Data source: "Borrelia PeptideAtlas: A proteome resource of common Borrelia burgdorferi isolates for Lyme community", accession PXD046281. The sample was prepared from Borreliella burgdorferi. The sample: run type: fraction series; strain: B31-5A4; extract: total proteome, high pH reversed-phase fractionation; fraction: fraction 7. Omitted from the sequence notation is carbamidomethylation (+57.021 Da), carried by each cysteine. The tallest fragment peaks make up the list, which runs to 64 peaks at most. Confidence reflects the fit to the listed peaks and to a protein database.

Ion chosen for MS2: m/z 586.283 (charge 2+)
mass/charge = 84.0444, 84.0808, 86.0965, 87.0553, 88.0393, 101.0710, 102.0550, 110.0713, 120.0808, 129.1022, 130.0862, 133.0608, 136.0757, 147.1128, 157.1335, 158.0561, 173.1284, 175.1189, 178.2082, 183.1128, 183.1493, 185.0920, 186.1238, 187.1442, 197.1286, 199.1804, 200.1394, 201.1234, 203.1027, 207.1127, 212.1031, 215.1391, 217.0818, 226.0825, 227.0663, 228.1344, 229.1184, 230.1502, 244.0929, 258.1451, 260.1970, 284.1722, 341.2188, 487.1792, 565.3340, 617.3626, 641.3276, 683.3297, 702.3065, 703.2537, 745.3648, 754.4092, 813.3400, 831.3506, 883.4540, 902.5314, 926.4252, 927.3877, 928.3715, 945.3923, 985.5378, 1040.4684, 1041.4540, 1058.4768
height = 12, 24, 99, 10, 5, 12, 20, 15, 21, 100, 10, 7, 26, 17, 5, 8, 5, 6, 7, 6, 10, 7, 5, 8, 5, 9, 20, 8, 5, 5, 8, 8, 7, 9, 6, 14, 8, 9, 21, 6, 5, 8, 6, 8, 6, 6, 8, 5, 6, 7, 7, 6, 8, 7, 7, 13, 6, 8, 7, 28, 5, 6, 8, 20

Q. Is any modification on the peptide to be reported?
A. Yes, the following: phosphorylation on Y6.

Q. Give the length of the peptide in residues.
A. A total of 8 residues.

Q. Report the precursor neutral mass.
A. With 1.00728 as the proton mass, (m/z − 1.00728) × 2 = 1170.551 Da.

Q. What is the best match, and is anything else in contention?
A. LINKFY(ph)FF (99%)

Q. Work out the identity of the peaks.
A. imm. K-NH3 (84.0808); imm. L/I (86.0965); imm. N (87.0553); imm. F (120.0808); imm. Y (136.0757); a2 (199.1804); b3 (341.2188); y4 (703.2537); y5 (831.3506); y6-NH3 (928.3715); y6 (945.3923); y7-NH3 (1041.4540); y7 (1058.4768)

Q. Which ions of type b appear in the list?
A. b3.

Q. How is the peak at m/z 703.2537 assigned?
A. Ion: y4. m/z: 703.2537. Corresponds to the last 4 residues (FYFF), charge 1+.

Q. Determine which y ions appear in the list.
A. y4, y5, y6 and y7.